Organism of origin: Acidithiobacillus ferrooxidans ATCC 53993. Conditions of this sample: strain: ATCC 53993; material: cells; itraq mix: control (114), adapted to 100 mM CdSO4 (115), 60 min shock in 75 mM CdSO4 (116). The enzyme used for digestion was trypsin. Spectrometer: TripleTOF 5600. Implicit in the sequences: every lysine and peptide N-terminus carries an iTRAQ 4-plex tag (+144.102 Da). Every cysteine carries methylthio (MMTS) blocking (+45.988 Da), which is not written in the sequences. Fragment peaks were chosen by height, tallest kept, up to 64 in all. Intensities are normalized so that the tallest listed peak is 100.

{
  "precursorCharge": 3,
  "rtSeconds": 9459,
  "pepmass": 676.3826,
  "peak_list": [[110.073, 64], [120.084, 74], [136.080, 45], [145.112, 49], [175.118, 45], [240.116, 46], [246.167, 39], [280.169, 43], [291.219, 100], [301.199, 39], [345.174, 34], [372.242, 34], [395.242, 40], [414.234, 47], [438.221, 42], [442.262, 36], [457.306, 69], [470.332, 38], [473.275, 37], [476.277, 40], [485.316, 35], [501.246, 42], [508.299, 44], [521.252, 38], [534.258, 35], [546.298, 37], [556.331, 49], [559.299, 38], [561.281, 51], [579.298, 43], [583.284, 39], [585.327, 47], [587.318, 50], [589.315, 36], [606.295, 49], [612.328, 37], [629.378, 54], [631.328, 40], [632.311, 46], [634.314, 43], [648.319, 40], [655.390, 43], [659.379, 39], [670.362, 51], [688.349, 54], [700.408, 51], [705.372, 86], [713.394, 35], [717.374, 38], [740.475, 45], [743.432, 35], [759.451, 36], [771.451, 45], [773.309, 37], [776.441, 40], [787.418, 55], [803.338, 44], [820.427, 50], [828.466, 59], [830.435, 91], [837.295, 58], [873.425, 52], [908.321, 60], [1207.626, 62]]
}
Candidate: ASIGNLALSLLPVTESAAR [strong]
PTMs: only the fixed ones; Precursor error: -14.0 ppm; Explained intensity: 9%; Bond coverage: 5 of 18; From protein: Fructose-1,6-bisphosphatase (glpX, A0A2W1K1G0); Protein positions: 2-20; Organism: Acidithiobacillus ferrooxidans; Residues the ladder does not order: A1-L6, L8-L11, P12-V13, T14-A18
Fragment ions: {"y(1)": 175.118, "y(6)": 634.314, "y(8)": 830.435, "b(6)": 700.408, "b(7)": 771.451}